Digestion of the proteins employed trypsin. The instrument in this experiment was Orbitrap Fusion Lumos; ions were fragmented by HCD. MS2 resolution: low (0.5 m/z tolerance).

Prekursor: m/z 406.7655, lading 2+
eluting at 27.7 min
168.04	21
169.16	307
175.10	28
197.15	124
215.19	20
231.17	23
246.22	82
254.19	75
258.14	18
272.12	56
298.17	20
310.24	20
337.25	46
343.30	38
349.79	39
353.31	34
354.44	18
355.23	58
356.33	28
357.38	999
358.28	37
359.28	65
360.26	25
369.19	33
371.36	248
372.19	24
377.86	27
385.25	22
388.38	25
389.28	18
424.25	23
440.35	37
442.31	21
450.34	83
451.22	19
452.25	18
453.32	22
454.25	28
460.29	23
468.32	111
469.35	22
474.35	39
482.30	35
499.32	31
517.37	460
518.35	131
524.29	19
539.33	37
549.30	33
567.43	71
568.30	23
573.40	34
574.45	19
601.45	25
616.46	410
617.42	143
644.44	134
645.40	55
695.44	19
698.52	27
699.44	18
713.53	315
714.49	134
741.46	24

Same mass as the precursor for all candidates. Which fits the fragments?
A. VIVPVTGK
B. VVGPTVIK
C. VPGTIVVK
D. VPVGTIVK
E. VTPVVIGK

The answer is D.

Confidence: 0.99
Annotated peaks:
a2	169.16
b2	197.15
y2	246.22
b4	353.31
y7^2+	357.38
y3	359.28
y4-18	442.31
b5	454.25
y4	460.29
y5-18	499.32
y5	517.37
y5 isotope	518.35
b6-18	549.30
b6	567.43
b6 isotope	568.30
y6	616.46
y6 isotope	617.42
y7	713.53
y7 isotope	714.49